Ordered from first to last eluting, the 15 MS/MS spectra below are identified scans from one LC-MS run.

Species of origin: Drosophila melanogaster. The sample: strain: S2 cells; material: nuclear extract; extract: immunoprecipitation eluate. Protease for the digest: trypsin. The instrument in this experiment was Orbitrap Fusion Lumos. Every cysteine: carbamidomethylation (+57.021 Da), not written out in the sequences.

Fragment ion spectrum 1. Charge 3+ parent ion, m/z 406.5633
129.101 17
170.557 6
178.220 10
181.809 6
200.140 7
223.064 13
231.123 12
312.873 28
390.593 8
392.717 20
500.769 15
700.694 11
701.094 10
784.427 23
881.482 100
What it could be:
- AKHPPGTEKPR, 90%
Observed mass: 1216.668 Da
Peak annotations:
200.140 b2
392.717 y7(2+)
500.769 y9-H2O(2+)
784.427 y7
881.482 y8

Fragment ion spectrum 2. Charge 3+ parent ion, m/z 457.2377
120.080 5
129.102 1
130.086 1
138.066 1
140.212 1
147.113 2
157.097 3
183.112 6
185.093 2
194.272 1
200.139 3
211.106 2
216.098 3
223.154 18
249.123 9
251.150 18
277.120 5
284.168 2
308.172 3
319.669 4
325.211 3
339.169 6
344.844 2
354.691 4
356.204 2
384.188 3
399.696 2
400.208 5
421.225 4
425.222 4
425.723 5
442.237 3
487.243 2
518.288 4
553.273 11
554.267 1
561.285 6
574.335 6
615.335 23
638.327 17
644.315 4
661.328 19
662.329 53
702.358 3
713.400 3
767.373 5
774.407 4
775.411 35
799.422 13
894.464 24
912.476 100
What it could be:
- QVQSQPSPPHHK, 99%
Taxon: Drosophila melanogaster
Observed mass: 1368.691 Da
Peak annotations:
129.102 y1-H2O
130.086 y1-NH3
147.113 y1
200.139 a2
211.106 b2-NH3
284.168 y2
308.172 y5(2+)
339.169 b3-NH3
400.208 y7(2+)
421.225 y3
425.222 b4-H2O
518.288 y4
553.273 b5-H2O
554.267 b5-NH3
615.335 y5
702.358 y6
799.422 y7

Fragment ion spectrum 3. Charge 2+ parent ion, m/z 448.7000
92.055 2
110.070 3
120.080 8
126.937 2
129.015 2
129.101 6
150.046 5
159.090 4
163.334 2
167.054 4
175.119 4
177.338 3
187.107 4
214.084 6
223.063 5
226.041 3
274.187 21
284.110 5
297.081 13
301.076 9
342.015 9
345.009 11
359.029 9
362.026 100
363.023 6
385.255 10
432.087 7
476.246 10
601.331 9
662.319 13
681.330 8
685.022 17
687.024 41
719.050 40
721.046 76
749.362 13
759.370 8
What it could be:
- M(ox)SWSDVR, 90%
Observed mass: 895.385 Da
Peak annotations:
159.090 W immonium
175.119 y1
274.187 y2
476.246 y4
662.319 y5
749.362 y6

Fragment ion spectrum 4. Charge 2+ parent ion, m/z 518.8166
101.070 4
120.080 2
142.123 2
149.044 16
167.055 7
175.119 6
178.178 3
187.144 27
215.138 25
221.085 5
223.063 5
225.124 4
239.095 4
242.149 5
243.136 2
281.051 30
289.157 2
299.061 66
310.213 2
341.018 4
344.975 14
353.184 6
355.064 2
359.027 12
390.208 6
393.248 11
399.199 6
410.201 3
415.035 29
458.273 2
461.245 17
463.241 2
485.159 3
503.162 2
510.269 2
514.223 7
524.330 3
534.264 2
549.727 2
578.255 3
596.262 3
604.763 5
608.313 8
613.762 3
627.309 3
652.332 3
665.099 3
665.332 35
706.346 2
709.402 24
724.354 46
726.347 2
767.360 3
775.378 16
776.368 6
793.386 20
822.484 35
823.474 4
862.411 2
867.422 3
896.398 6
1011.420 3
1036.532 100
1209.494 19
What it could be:
- TLIGQHIVR, 95%
Observed mass: 1035.619 Da
Peak annotations:
101.070 Q immonium
175.119 y1
187.144 a2
215.138 b2
310.213 b3-H2O
524.330 y4
709.402 y6
822.484 y7

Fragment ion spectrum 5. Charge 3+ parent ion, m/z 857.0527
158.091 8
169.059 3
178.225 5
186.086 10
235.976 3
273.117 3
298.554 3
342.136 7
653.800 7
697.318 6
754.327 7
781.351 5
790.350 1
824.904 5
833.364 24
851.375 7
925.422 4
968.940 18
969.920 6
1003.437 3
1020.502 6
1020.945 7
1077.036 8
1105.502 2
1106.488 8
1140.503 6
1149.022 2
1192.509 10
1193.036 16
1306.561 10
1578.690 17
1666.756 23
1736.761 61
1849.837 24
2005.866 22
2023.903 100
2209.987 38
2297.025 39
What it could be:
- NASSWSSLASANSPQSHTSSSSSSSK, 90%
Taxon: Drosophila melanogaster
Observed mass: 2568.136 Da
Peak annotations:
158.091 a2
169.059 b2-NH3
186.086 b2
273.117 b3
342.136 b4-H2O
653.800 y13(2+)
697.318 y14(2+)
754.327 y15(2+)
833.364 b8
851.375 precursor-NH3(3+)
925.422 y19(2+)
968.940 y20(2+)
1003.437 y21-H2O(2+)
1105.502 y22(2+)
1140.503 y23-NH3(2+)
1149.022 y23(2+)
1192.509 y12-NH3
1306.561 y13
1578.690 y16
1736.761 y18
1849.837 y19
2005.866 y21-H2O
2023.903 y21
2209.987 y22
2297.025 y23

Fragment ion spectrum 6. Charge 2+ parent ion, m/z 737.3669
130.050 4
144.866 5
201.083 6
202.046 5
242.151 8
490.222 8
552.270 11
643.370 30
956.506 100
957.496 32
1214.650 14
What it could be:
- GLAEM(ox)PTDPANLTK, 90%
Taxon: Drosophila melanogaster
Observed mass: 1472.719 Da
Peak annotations:
242.151 b3
552.270 y10(2+)
643.370 y6
956.506 y9

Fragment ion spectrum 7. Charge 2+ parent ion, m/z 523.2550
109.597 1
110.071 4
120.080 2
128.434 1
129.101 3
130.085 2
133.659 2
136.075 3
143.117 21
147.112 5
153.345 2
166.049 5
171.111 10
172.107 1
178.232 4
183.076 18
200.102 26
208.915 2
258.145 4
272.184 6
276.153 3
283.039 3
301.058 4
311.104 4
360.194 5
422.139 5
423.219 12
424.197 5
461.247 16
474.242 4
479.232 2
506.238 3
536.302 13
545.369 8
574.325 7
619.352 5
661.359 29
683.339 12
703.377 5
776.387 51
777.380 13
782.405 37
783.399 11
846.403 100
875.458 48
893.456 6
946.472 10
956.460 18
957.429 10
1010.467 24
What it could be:
- AQYM(ox)IFEK, 99%
Taxon: Drosophila melanogaster
Observed mass: 1044.495 Da
Peak annotations:
120.080 F immonium
129.101 y1-H2O
130.085 y1-NH3
136.075 Y immonium
147.112 y1
172.107 a2
183.076 b2-NH3
200.102 b2
258.145 y2-H2O
276.153 y2
423.219 y3
536.302 y4
683.339 y5
782.405 y6-CH4SO
846.403 y6
956.460 y7-H2O
957.429 y7-NH3

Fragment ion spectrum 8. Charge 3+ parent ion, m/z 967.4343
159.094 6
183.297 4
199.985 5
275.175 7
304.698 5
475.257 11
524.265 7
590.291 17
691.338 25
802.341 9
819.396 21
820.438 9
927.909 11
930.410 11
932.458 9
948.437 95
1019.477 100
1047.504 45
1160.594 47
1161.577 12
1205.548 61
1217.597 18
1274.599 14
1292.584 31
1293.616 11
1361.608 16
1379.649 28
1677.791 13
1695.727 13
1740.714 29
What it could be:
- KTSVSSAGDDVLGGSCSSWAEQTDAEQK, 90%
Taxon: Drosophila melanogaster
Observed mass: 2899.281 Da
Peak annotations:
159.094 b3(2+)
275.175 y2
475.257 y4
524.265 b11(2+)
590.291 y5
691.338 y6
819.396 y7
930.410 b10-H2O
948.437 b10
1019.477 y9
1047.504 b11
1160.594 b12
1205.548 y10
1217.597 b13
1274.599 b14
1292.584 y11
1361.608 y12-H2O
1695.727 b18
1740.714 y16

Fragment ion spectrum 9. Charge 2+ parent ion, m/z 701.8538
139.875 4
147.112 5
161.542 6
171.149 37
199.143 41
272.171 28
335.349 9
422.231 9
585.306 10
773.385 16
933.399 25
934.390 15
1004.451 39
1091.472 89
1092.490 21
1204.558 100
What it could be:
- VVLSACSTYFQK, 99%
Taxon: Drosophila melanogaster
Observed mass: 1401.693 Da
Peak annotations:
147.112 y1
171.149 a2
199.143 b2
422.231 y3
585.306 y4
773.385 y6
933.399 y7
1004.451 y8
1091.472 y9
1204.558 y10

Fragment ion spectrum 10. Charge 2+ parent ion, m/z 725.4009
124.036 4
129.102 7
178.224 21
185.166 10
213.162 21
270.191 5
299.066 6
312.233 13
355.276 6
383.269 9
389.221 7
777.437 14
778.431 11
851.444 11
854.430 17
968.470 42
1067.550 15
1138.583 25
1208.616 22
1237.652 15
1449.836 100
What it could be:
- VLVAVNGSVYDVSK, 90%
Taxon: Drosophila melanogaster
Observed mass: 1448.787 Da
Peak annotations:
129.102 y1-H2O
185.166 a2
213.162 b2
312.233 b3
355.276 a4
383.269 b4
854.430 y8
968.470 y9
1067.550 y10
1138.583 y11
1237.652 y12

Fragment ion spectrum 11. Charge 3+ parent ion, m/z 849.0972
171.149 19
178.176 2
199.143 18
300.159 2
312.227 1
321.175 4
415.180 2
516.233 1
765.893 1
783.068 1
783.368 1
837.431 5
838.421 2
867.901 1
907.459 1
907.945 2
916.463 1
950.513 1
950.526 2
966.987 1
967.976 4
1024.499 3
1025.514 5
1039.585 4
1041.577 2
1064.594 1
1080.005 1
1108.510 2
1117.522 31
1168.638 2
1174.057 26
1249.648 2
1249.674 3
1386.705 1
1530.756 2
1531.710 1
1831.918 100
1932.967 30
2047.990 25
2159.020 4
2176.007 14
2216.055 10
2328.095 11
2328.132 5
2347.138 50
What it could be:
- VVLGEDTPGFSGHGEIISTQTVSSK, 90%
Observed mass: 2544.270 Da
Peak annotations:
171.149 a2
199.143 b2
312.227 b3
321.175 y3
415.180 int LGED
765.893 y15(2+)
837.431 y8
907.459 y18-H2O(2+)
907.945 y18-NH3(2+)
916.463 y18(2+)
950.513 y9
966.987 y19(2+)
1024.499 y20(2+)
1080.005 y21-H2O(2+)
1108.510 y22-H2O(2+)
1117.522 y22(2+)
1174.057 y23(2+)
1249.674 y12
1386.705 y13
1530.756 y15
1831.918 y18
1932.967 y19
2047.990 y20
2159.020 y21-H2O
2216.055 y22-H2O
2347.138 y23

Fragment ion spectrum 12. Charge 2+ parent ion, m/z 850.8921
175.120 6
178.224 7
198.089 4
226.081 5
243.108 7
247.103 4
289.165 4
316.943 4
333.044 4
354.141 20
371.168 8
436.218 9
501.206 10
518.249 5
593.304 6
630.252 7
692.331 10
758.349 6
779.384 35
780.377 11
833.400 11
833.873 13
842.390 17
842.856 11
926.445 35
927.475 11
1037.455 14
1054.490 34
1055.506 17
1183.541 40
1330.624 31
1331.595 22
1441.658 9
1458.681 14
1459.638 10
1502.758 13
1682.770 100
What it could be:
- QNQFEQFSQQFNR, 99%
Observed mass: 1699.770 Da
Peak annotations:
175.120 y1
226.081 b2-NH3
243.108 b2
289.165 y2
354.141 b3-NH3
371.168 b3
501.206 b4-NH3
630.252 b5-NH3
779.384 y6
842.390 precursor-NH3(2+)
926.445 y7
1054.490 y8
1183.541 y9
1330.624 y10
1441.658 y11-NH3
1458.681 y11

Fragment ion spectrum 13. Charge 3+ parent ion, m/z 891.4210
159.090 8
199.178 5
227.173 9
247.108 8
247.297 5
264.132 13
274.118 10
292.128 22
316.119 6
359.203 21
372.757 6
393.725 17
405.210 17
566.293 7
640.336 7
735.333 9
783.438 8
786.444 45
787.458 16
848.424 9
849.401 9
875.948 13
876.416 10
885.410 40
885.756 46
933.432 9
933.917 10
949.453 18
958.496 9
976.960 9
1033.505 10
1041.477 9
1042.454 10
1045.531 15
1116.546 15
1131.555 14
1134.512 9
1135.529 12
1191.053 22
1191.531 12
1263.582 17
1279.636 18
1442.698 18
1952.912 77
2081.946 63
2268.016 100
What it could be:
- QYIWESDANSFSITEDPRGDTLK, 90%
Observed mass: 2671.241 Da
Peak annotations:
159.090 W immonium
264.132 a2
274.118 b2-H2O
292.128 b2
393.725 y7(2+)
405.210 b3
566.293 y10(2+)
640.336 int PRGDTL
786.444 y7
885.410 precursor-H2O(3+)
885.756 precursor-NH3(3+)
933.432 y17(2+)
976.960 y18(2+)
1041.477 y19(2+)
1131.555 y10
1134.512 y20(2+)
1191.053 y21(2+)
1263.582 b22(2+)
1952.912 y18
2081.946 y19
2268.016 y20

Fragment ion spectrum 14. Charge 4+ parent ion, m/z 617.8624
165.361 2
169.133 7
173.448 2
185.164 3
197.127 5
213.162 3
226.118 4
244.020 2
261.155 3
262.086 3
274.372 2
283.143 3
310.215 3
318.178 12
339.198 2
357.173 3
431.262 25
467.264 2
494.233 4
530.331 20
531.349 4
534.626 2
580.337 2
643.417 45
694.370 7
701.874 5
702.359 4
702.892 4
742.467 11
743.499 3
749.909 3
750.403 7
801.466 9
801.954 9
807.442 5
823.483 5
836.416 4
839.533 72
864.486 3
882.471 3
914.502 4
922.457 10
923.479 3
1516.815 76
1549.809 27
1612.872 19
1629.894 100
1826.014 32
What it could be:
- NELHSLLDKPQLAGIPVLVLGNK, 99%
Taxon: Drosophila melanogaster
Observed mass: 2467.420 Da
Peak annotations:
169.133 int PV-CO
197.127 int PV
226.118 int PQ
261.155 y2
318.178 y3
357.173 b3
431.262 y4
467.264 int PQLAG
494.233 b4
530.331 y5
643.417 y6
749.909 b14-H2O(2+)
750.403 b14-NH3(2+)
807.442 b7
823.483 precursor(3+)
839.533 y8
922.457 b8
1516.815 b14
1612.872 b15-NH3
1629.894 b15
1826.014 b17

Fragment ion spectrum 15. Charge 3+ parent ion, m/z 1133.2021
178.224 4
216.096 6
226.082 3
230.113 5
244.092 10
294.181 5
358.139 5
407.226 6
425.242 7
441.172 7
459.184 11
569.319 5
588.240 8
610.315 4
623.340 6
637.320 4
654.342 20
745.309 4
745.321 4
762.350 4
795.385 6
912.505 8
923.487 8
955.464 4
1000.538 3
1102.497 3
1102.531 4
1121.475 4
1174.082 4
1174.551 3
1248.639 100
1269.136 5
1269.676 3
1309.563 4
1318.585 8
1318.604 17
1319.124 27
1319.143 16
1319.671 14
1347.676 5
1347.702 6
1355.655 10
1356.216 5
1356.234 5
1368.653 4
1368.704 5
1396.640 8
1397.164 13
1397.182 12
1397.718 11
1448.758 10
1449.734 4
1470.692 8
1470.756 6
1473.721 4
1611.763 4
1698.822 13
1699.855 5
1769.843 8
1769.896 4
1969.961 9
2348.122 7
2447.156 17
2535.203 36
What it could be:
- NENTFGVTSTFDDSLASYTVPLDKGDSLEFK, 90%
Taxon: Drosophila melanogaster
Observed mass: 3396.584 Da
Peak annotations:
216.096 a2
226.082 b2-H2O
244.092 b2
294.181 y2
358.139 b3
425.242 int VPLD
441.172 b4-H2O
459.184 b4
588.240 b5-H2O
623.340 y5
745.321 b7-NH3
762.350 b7
795.385 y7
923.487 y8
1174.082 y21(2+)
1248.639 y11
1347.702 y12
1448.758 y13
1769.896 y16
2535.203 y23